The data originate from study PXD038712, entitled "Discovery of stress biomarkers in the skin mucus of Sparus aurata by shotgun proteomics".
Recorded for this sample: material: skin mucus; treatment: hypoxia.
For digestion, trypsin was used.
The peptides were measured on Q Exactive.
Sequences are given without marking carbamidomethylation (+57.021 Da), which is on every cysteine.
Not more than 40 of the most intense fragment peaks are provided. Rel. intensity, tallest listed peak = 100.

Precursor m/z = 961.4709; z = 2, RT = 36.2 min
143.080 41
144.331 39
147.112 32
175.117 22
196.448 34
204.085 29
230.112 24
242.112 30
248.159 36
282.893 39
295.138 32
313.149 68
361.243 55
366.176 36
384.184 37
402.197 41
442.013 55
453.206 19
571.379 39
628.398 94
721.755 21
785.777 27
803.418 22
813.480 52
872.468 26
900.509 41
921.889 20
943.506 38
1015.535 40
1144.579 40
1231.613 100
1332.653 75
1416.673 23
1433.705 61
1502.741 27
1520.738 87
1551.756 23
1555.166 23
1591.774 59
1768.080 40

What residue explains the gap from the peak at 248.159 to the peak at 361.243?
The spacing comes out at 113.084. That corresponds to leucine or isoleucine (L/I), residue mass 113.084.

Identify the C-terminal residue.
Lysine, K.

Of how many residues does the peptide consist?
Number of residues: 20.

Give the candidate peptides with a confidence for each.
{"AASTASTTSEDSGQGPILTK": "99%"}

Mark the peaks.
y12 1231.613, y6 628.398, y15 1520.738, y13 1332.653, b4-H2O 313.149, y14 1433.705, y16 1591.774, y3 361.243, y8 813.480, b2 143.080, y9 900.509, b5 402.197, y11 1144.579, y10 1015.535, y5 571.379, b5-H2O 384.184, y2 248.159, y1 147.112, b3 230.112, y14-NH3 1416.673